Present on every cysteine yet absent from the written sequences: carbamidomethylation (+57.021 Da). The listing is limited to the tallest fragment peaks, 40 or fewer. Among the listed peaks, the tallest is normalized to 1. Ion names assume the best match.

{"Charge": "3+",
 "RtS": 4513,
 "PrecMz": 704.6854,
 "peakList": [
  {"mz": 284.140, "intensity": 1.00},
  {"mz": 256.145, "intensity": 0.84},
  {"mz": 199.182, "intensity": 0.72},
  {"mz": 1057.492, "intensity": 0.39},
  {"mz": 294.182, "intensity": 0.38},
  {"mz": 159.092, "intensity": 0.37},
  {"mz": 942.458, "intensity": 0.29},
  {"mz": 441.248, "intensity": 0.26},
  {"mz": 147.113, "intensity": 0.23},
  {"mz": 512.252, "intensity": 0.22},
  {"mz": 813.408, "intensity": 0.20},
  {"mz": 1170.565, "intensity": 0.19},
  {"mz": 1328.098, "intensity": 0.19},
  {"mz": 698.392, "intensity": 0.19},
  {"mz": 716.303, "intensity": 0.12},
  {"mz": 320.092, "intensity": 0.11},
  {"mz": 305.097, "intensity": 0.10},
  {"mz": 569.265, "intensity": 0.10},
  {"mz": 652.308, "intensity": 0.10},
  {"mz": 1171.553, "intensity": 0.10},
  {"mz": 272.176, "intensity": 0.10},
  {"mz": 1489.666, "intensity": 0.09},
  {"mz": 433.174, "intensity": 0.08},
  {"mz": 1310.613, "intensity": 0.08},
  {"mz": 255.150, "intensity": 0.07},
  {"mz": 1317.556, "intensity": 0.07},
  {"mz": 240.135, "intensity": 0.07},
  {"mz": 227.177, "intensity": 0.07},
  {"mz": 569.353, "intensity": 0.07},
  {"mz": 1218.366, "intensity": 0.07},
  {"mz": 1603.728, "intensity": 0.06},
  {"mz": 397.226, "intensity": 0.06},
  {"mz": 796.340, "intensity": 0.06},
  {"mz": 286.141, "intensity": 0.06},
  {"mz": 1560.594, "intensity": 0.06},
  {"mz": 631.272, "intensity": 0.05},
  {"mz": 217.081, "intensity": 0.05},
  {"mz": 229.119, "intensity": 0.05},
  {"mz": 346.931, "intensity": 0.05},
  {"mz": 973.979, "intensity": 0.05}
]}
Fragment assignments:
- 147.113: y1
- 159.092: Imm-W
- 199.182: a2
- 227.177: b2
- 229.119: LD internal
- 256.145: PW-CO internal
- 284.140: PW internal
- 286.141: LDG internal
- 294.182: y2
- 320.092: DGM[Oxidation] internal
- 397.226: LPW internal
- 433.174: LDGM[Oxidation] internal
- 441.248: y3
- 512.252: PWLD internal
- 569.353: y4
- 698.392: y5
- 813.408: y6
- 942.458: b8
- 1057.492: y8
- 1170.565: b10
- 1489.666: y12
Putative IDs:
1) LLPWLDGM[Oxidation]LDEDEKFFK (0.99)
Modifications: oxidation on M8 | Chemical formula: C99H146N20O29S | Precursor error: +2.8 ppm | Explained intensity: 79% | From protein: Fructose-bisphosphate aldolase (SMACR_08213, A0A8S8ZDL3) | Location: 118-134 | Organism: Sordaria macrospora | Observed mass: 2111.034 Da | Order not fixed by the main ion series: P3-L5, D6-M8

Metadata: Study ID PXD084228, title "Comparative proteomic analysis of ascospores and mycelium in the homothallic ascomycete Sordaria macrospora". Sample source (organism): Sordaria macrospora. Protein digestion was performed with trypsin. Mass spectrometer Q Exactive HF, fragmentation HCD.